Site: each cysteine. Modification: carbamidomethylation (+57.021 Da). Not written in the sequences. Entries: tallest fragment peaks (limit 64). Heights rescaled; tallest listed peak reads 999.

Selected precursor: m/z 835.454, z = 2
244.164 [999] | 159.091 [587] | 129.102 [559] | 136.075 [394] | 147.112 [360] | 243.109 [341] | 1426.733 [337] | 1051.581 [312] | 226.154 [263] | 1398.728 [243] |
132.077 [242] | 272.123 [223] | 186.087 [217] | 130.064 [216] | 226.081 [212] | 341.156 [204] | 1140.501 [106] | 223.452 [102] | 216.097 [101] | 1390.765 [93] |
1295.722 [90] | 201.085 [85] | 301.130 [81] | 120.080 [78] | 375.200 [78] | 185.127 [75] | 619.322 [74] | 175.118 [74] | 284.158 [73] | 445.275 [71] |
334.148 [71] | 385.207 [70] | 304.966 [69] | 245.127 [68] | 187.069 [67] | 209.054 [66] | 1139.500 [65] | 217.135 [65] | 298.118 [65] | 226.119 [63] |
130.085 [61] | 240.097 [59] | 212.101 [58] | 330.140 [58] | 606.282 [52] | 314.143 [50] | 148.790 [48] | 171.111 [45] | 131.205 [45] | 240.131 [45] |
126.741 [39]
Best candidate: EAAIVSRPLNPFMPK (confidence 98%)
Calculated mass: 1668.9021 Da | Explained intensity: 44% | Bonds covered: 7 of 14 | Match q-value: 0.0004 | Neutral mass: 1668.893 Da | Order taken from the database: E1-A2, V5-N10, P11-F12
Fragment ions: imm. F 120.080 | y1-H2O 129.102 | y1-NH3 130.085 | y1 147.112 | b2 201.085 | y2-H2O 226.154 | y2 244.164 | b3 272.123 | y3 375.200 | b4 385.207 | y5 619.322 | b10 1051.581 | b12 1295.722 | b13 1426.733

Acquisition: The sample under study is from Mus musculus. Sample conditions: material: male germ cells; fraction: fraction 5. The digest was prepared with trypsin. Instrument: Q Exactive HF (fragmentation by HCD).